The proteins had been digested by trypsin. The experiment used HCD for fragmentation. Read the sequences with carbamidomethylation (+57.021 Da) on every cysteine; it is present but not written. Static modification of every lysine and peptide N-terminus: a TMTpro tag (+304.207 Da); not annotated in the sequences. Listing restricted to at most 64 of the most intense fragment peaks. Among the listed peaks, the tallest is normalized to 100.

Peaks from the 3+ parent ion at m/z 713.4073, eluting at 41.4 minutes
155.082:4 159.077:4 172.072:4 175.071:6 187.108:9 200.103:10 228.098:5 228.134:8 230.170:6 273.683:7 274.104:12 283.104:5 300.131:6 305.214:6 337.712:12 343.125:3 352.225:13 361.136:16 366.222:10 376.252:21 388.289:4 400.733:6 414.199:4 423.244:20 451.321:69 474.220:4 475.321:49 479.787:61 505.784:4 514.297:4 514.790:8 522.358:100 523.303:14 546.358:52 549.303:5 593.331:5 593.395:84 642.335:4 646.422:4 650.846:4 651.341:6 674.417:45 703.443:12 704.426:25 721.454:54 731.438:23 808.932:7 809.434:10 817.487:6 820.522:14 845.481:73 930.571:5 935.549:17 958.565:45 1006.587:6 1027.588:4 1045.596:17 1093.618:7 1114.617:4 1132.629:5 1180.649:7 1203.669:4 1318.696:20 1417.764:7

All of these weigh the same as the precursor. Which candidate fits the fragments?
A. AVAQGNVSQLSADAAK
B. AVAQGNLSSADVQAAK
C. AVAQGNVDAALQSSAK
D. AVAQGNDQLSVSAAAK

Answer: B
Match counts for b and y ions: 9 for A, 21 for B, 8 for C and 9 for D.

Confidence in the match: high, 99%
Assigned peaks: internal SA 159.077 | internal GN 172.072 | internal SS 175.071 | internal AQ 200.103 | internal NL 228.134 | internal SAD 274.104 | internal QGN 300.131 | cleaved tag 305.214 | internal SSAD 361.136 | b1 376.252 | internal ADVQ 414.199 | y1 451.321 | b2 475.321 | y2 522.358 | b3 546.358 | y3 593.395 | a4 646.422 | b4 674.417 | y4-H2O 703.443 | y4-NH3 704.426 | y4 721.454 | b5 731.438 | a6 817.487 | y5 820.522 | b6 845.481 | a7 930.571 | y6 935.549 | b7 958.565 | y7 1006.587 | b8-H2O 1027.588 | b8 1045.596 | y8 1093.618 | b9-H2O 1114.617 | b9 1132.629 | y9 1180.649 | b10 1203.669 | b11 1318.696 | b12 1417.764